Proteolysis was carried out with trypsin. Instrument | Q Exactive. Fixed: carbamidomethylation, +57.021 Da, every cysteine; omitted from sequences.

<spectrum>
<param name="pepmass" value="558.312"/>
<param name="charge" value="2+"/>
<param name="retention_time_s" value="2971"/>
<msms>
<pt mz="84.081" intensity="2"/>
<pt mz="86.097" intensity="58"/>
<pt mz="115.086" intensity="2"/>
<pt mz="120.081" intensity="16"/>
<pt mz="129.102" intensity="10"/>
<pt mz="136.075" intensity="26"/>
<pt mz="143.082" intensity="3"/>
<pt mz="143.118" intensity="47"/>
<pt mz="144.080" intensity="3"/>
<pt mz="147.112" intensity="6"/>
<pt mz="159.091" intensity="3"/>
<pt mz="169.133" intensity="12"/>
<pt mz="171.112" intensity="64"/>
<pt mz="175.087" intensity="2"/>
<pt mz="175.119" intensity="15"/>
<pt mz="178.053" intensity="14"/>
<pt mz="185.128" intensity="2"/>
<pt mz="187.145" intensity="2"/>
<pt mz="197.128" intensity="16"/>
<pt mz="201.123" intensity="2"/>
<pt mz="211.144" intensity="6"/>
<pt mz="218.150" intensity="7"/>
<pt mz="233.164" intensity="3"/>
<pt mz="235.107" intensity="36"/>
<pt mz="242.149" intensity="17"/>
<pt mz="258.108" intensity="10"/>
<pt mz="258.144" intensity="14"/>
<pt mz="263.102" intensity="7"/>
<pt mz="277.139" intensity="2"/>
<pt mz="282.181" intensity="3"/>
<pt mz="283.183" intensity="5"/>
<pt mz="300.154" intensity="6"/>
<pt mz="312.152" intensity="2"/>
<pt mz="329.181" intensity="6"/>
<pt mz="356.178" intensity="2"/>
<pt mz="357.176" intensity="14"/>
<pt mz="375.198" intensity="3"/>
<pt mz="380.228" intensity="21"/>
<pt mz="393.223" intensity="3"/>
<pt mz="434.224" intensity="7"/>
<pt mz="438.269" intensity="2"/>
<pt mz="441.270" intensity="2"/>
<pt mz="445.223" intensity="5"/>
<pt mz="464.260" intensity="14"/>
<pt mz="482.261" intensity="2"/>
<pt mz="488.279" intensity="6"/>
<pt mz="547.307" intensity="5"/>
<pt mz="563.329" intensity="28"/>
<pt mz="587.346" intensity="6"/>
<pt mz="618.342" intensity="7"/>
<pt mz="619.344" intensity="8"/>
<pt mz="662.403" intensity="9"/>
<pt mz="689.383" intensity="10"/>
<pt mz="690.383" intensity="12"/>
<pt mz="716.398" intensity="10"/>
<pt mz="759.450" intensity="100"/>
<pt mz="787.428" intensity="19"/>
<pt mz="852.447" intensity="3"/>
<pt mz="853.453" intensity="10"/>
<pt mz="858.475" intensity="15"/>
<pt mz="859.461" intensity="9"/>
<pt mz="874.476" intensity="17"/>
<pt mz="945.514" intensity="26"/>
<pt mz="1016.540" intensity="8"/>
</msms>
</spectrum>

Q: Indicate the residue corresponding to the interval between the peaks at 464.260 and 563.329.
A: Here the gap is 99.069, a match for valine (V) with its residue mass of 99.068.

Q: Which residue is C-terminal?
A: R (arginine).

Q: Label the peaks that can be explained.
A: 175.119 y1; 393.223 y3; 464.260 y4; 563.329 y5; 662.403 y6; 759.450 y7; 380.228 y7^2; 874.476 y8; 945.514 y9; 171.112 b2; 242.149 b3; 357.176 b4; 143.118 a2; 329.181 a4; 115.086 int. AA-CO; 143.082 int. AA; 169.133 int. PV-CO; 197.128 int. PV; 258.108 int. AAD; 438.269 int. PVVAA; 120.081 F immonium

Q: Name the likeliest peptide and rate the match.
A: VAADPVVAAFR (confident)
Looks chimeric with: DFYAALSEAK (2+), giving 147.112 y1; 218.150 y2; 263.102 b2; 434.224 y4; 547.307 y5; 618.342 y6; 689.383 y7; 852.447 y8